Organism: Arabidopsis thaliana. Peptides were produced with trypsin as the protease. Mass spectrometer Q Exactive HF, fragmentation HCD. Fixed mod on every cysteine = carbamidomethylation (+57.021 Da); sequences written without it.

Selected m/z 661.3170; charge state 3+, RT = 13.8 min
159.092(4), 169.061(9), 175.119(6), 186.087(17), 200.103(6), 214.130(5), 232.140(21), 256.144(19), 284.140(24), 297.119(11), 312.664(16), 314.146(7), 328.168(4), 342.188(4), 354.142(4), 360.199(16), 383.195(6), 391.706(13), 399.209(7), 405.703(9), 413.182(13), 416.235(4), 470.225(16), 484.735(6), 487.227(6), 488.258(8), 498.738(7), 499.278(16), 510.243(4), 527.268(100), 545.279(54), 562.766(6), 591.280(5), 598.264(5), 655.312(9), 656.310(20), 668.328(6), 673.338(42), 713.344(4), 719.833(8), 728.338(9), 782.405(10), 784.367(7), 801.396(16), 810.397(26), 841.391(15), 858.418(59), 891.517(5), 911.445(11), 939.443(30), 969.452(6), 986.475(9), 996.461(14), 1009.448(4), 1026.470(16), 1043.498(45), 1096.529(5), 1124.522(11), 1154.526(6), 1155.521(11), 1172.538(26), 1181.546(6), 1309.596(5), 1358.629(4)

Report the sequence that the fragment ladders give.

Charge 3+ and m/z 661.3170 put the neutral mass of the precursor at 1980.929 Da.

The y-ion series, read from the C-terminus, with a start of 19.018 (water plus a proton):
y1 175.119: +156.101 = R
y2 232.140: +57.021 = G
y3 360.199: +128.059 = Q
y4 488.258: +128.059 = Q
y5 545.279: +57.021 = G
y6 673.338: +128.059 = Q
y7 801.396: +128.058 = Q
y8 858.418: +57.022 = G
y9 986.475: +128.057 = Q
y10 1043.498: +57.023 = G
y11 1172.538: +129.040 = E
y12 1358.629: +186.091 = W
MH+ - last y ion: 623.31 = an unassigned stretch

b ladder, read from the N-terminal end, beginning with a proton (1.007):
b2 214.130: +213.123 = a gap consistent with G + R, or N + V
b3 342.188: +128.058 = Q
b4 399.209: +57.021 = G
b5 527.268: +128.059 = Q
b7 810.397: +283.129 = a gap consistent with P + W
b8 939.443: +129.046 = E
b9 996.461: +57.018 = G
b10 1124.522: +128.061 = Q
b11 1181.546: +57.024 = G
b12 1309.596: +128.050 = Q

From b 527.268, y 1358.629 and the neutral mass: 97.05 = P

Reading, N- to C-terminus: [213.123]QGQPWEGQGQQGQQGR (unresolved stretches are given as masses).

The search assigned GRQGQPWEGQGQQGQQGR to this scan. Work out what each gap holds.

213.123 Da is GR, whose residues add up to 213.123.
The peptide's calculated mass is 1980.926 Da.

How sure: confident
Fragment matches:
* 175.119 = y1
* 232.140 = y2
* 360.199 = y3
* 488.258 = y4
* 545.279 = y5
* 673.338 = y6
* 801.396 = y7
* 858.418 = y8
* 986.475 = y9
* 1043.498 = y10
* 1172.538 = y11
* 1358.629 = y12
* 728.338 = y13++
* 214.130 = b2
* 342.188 = b3
* 399.209 = b4
* 527.268 = b5
* 312.664 = b6++
* 810.397 = b7
* 405.703 = b7++
* 939.443 = b8
* 470.225 = b8++
* 996.461 = b9
* 498.738 = b9++
* 1124.522 = b10
* 562.766 = b10++
* 1181.546 = b11
* 591.280 = b11++
* 1309.596 = b12
* 656.310 = y6-NH3
* 784.367 = y7-NH3
* 841.391 = y8-NH3
* 969.452 = y9-NH3
* 1026.470 = y10-NH3
* 1154.526 = y11-H2O
* 1155.521 = y11-NH3
* 719.833 = y13-NH3++
* 510.243 = b5-NH3
* 782.405 = a7
* 911.445 = a8
* 1096.529 = a10
* 186.087 = internal QG
* 256.144 = internal PW-CO
* 284.140 = internal PW
* 314.146 = internal QGQ
* 413.182 = internal PWE
* 598.264 = internal PWEGQ
* 159.092 = imm. W